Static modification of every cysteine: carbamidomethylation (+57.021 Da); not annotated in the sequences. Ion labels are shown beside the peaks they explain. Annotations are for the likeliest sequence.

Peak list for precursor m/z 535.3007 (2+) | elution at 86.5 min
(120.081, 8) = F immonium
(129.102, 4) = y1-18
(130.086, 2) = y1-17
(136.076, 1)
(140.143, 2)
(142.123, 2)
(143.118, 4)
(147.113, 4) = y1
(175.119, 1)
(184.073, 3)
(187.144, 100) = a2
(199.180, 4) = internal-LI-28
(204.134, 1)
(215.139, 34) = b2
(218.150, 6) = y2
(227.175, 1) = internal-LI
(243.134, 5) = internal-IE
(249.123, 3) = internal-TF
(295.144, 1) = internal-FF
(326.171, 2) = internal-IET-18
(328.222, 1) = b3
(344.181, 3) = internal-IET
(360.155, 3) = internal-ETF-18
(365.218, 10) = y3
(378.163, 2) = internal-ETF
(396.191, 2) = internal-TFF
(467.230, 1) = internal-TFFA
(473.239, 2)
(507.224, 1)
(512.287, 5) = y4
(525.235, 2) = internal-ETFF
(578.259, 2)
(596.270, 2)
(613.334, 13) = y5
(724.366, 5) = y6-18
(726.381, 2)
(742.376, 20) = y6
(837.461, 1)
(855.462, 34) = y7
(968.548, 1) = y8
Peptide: TLIETFFAK - very high
Molecular formula: C52H80N10O14 | Theoretical neutral mass: 1068.5855 Da | Intensity explained: 92% | Precursor neutral mass: 1068.587 Da

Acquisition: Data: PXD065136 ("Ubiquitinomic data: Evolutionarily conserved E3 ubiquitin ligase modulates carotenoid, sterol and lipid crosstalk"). Sample organism: Phaffia rhodozyma. Sample conditions: strain: CBS 6938; genotype: wild type; material: cells; time: 12 h culture; extract: K-ε-GG ubiquitin remnant peptide enrichment. Peptides were generated by digestion with trypsin. MS2 spectra: HCD, acquired on Q Exactive HF-X.